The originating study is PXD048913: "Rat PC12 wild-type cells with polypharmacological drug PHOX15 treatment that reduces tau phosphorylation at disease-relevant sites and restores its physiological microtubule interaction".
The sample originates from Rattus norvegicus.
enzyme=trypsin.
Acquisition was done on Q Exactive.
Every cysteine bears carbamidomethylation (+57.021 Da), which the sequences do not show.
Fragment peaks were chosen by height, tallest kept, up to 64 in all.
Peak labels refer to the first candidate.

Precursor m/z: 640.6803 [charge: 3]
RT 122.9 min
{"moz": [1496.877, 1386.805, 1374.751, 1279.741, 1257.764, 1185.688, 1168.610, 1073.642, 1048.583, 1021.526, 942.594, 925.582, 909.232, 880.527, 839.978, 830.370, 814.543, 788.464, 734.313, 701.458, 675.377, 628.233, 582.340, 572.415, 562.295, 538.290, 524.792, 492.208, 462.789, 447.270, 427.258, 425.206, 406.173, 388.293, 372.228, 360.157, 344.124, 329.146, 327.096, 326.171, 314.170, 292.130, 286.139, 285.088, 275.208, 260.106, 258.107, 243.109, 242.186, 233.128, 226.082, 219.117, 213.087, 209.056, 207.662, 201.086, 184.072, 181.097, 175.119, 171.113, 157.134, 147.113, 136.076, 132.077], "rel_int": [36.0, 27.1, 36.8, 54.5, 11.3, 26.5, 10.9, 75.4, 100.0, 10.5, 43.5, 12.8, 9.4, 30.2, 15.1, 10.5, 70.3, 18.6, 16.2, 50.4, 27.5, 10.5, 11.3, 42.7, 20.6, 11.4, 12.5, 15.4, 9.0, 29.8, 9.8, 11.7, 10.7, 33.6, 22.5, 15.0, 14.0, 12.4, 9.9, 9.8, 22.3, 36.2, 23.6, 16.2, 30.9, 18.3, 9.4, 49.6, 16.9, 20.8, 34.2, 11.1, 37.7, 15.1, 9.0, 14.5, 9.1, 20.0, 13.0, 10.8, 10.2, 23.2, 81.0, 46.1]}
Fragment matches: 147.113 y1 | 275.208 y2 | 388.293 y3 | 572.415 y5 | 701.458 y6 | 814.543 y7 | 942.594 y8 | 1073.642 y9 | 1257.764 y11 | 1386.805 y12 | 243.109 b2 | 406.173 b3 | 734.313 b6 | 925.582 y8-NH3 | 226.082 b2-NH3 | 830.370 b7-NH3 | 201.086 int. EA | 242.186 int. LK | 258.107 int. QE | 260.106 int. MQ | 292.130 int. QY | 314.170 int. EAL | 329.146 int. QEA | 427.258 int. LEAI | 492.208 int. YQEA | 136.076 imm Y
Match: NQYQEALMQLEAILKK (0.99)
Precursor mass error: +0.2 ppm; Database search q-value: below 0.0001; Protein: Cytochrome P450 20A1 (Cyp20a1, Q6P7D4); Taxon: Rattus norvegicus; Stretches of unproven order: N1-Q2, A12-I13